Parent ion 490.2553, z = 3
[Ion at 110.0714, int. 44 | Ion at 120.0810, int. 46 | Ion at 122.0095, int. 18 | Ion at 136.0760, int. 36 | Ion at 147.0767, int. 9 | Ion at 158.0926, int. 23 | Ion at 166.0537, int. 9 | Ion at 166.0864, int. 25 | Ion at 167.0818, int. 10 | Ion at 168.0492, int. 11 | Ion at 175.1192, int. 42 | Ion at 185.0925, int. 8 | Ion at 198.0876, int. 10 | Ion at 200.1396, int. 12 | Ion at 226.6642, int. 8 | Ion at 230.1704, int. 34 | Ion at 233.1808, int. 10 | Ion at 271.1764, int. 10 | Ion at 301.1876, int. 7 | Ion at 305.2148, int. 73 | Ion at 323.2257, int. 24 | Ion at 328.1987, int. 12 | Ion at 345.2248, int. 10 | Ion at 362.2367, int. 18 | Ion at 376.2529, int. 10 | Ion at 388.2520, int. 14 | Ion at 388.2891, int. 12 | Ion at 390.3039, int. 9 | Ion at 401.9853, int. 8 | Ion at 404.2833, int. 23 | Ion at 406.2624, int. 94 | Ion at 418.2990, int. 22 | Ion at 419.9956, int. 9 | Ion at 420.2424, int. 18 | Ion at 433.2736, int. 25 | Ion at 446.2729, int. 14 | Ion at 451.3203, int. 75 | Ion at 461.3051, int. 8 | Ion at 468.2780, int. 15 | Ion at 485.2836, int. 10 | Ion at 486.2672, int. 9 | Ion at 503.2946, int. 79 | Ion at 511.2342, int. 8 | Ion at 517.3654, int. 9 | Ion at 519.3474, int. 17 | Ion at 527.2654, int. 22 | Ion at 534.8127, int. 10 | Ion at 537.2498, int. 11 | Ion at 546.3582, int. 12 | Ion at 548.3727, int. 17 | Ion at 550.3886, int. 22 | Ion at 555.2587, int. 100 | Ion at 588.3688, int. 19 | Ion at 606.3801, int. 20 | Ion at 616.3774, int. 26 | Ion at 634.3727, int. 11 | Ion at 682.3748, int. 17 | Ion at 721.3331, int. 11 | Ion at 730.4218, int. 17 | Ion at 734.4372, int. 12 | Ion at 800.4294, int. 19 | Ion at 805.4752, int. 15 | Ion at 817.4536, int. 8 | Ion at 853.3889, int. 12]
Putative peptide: [+304.2071]-TC[+45.9877]PSNLGTGLR
Conf.: confident, 99%
Lower-ranked matches: nothing close
Molecular formula: C54[13C]7H106N16[15N]2O19S2 | Monoisotopic mass: 1467.7499 Da | Mass error: -3.9 ppm | Bond coverage: 9 of 10 | Observed mass: 1467.744 Da | Specificity: one end was not made by the enzyme | Stretches of unproven order: G9-L10
Annotation: 158.0926 = y1-17, 175.1192 = y1, 271.1764 = y2-17, 305.2148 = intact tag, 328.1987 = y3-17, 345.2248 = y3, 406.2624 = b1, 446.2729 = y4, 485.2836 = y5-18, 486.2672 = y5-17, 503.2946 = y5, 527.2654 = a2, 537.2498 = b2-18, 555.2587 = b2, 616.3774 = y6, 721.3331 = b4-18, 730.4218 = y7, 800.4294 = y8-17, 817.4536 = y8, 853.3889 = b5

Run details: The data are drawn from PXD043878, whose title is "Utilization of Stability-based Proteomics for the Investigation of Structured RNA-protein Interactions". Source species: Homo sapiens. Sample details: strain: LNCaP; material: nuclear lysate. Peptides were generated by digestion with trypsin. Instrument and fragmentation method: Orbitrap Exploris 480, HCD.